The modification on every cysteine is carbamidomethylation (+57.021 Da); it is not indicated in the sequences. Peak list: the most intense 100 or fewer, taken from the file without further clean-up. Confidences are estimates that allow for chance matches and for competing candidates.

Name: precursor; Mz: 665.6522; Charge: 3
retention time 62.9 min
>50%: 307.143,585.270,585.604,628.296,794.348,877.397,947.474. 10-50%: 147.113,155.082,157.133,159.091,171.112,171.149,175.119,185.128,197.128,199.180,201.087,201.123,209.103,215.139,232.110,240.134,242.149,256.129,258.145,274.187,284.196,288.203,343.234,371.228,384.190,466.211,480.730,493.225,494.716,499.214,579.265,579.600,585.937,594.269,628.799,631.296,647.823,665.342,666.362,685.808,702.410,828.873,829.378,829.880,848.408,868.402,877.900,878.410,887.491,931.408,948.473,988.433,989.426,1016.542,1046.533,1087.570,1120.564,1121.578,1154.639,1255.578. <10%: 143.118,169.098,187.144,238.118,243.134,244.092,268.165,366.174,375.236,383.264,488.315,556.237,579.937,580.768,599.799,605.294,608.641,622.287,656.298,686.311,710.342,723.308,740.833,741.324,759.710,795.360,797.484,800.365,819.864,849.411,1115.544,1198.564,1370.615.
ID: AGLPGTQDGPLGHAETWCK [99%]
Modified residues: only the fixed ones | Monoisotopic mass: 1993.9316 Da | Bond coverage: 14 of 18 | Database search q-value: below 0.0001 | Precursor neutral mass: 1993.935 Da
Explained peaks: 147.113 y1, 159.091 W immonium, 238.118 int PGT-H2O, 242.149 b3, 256.129 int PGT, 268.165 int GLP, 307.143 y2, 466.211 y7^2, 493.225 y3, 494.716 y8^2, 499.214 int PGTQD, 556.237 int PGTQDG, 585.270 y16^3, 585.604 y16^3 iso1, 585.937 y16^3 iso2, 594.269 y4, 628.296 y11^2, 628.799 y11^2 iso1, 685.808 y12^2, 686.311 y12^2 iso1, 723.308 y5, 740.833 y13-H2O^2, 741.324 y13-NH3^2, 794.348 y6, 800.365 y14^2, 819.864 y15-H2O^2, 828.873 y15^2, 829.378 y15^2 iso1, 829.880 y15^2 iso2, 868.402 y16-H2O^2, 877.397 y16^2, 877.900 y16^2 iso1, 931.408 y7, 988.433 y8, 1046.533 b12-H2O, 1198.564 y10, 1255.578 y11, 1370.615 y12

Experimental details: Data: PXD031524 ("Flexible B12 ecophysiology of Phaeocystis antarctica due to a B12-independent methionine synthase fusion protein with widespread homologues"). Source organism: Phaeocystis antarctica. Protease for the digest: trypsin. Run on Q Exactive.